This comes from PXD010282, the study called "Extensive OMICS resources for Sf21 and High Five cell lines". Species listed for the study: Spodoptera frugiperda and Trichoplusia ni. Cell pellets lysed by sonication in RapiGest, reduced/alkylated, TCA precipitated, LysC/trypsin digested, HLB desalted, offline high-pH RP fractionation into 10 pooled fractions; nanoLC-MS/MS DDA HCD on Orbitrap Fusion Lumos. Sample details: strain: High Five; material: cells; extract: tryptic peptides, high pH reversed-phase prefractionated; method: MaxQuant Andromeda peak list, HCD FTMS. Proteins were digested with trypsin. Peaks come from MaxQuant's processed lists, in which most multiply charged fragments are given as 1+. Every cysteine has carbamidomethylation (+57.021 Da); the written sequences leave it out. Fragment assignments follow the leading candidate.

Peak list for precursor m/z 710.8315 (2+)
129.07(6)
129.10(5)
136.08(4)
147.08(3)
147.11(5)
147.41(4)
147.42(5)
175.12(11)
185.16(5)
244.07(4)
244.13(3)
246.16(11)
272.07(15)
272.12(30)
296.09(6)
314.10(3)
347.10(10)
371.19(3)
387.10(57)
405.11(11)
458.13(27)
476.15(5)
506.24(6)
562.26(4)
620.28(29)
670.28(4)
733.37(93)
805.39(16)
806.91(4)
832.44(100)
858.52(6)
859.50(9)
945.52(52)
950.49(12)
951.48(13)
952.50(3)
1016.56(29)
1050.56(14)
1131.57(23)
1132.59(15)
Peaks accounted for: y1 +R at 175.12 | y2 +A at 246.16 | y4 +ME at 506.24 | y5 +N at 620.28 | y6 +L at 733.37 | y7 +V at 832.44 | y8 +L at 945.52 | y9 +A at 1016.56 | y10 +D at 1131.57 | b3 +ECD at 405.11 | b4 +A at 476.15 | b2-18 at 272.07 | b3-18 at 387.10 | b4-18 at 458.13 | b6-18 at 670.28 | int CDA at 347.10
Best hit: ECDALVLNMEAR
Match confidence: high, 99%
Elemental formula: C57H97N17O21S2 | Monoisotopic mass: 1419.6486 Da | Precursor error: -0.1 ppm | Matched intensity: 72% | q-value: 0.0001 | Observed mass: 1419.648 Da | Order taken from the database: E1-C2, M9-E10